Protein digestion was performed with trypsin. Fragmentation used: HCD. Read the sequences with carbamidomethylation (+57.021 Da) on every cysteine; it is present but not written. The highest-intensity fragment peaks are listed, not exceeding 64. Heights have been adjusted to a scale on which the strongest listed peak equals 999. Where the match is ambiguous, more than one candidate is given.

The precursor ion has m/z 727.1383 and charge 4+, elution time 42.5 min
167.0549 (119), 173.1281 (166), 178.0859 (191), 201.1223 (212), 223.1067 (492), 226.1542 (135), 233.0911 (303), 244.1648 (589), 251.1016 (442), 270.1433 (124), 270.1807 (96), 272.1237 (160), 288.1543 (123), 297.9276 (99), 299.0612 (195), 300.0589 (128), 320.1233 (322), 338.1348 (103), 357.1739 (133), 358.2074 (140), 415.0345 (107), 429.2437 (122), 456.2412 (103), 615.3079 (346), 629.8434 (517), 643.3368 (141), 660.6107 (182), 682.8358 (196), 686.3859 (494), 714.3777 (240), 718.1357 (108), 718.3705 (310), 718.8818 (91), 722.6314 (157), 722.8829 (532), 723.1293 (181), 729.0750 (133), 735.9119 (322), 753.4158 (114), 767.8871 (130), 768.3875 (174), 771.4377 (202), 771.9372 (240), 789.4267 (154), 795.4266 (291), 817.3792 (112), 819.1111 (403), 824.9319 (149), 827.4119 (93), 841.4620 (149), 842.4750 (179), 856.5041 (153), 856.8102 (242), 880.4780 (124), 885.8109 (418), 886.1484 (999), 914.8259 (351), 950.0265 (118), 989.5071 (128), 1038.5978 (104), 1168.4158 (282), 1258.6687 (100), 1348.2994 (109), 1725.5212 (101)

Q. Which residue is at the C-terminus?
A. It is lysine (K).

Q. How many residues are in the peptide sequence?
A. 29 residues in total.

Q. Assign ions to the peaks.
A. 244.1648 y2, 358.2074 y3, 429.2437 y4, 615.3079 y6, 714.3777 y7, 842.4750 y8, 989.5071 y9, 1258.6687 y12, 629.8434 y12++, 686.3859 y13++, 735.9119 y14++, 771.4377 y15++, 795.4266 y24+++, 819.1111 y25+++, 856.8102 y26+++, 885.8109 y27+++, 914.8259 y28+++, 251.1016 b2, 338.1348 b3, 682.8358 b14++, 767.8871 b16++, 226.1542 y2-H2O, 1038.5978 y10-CH4SO, 233.0911 b2-H2O, 320.1233 b3-H2O, 223.1067 a2, 722.6314 parent-H2O++++, 722.8829 parent-NH3++++, 173.1281 internal SL-CO, 201.1223 internal SL, 270.1433 internal SSL-H2O, 270.1807 internal VIG, 272.1237 internal AEA, 288.1543 internal SSL, 357.1739 internal ADGL, 723.1293 parent-NH3++++ isotope, 768.3875 b16++ isotope, 771.9372 y15++ isotope, 886.1484 y27+++ isotope

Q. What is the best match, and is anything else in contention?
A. {"YSSLAEAASKADGLAVIGVLM(+15.99)KVGEANPK": "secure"}

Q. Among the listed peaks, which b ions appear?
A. b2, b3, b14 and b16.

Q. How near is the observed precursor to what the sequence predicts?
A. The calculated m/z is 727.1389, so the error is -0.9 ppm.

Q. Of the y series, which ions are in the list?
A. y2, y3, y4, y6, y7, y8, y9, y12, y13, y14, y15, y24, y25, y26, y27 and y28.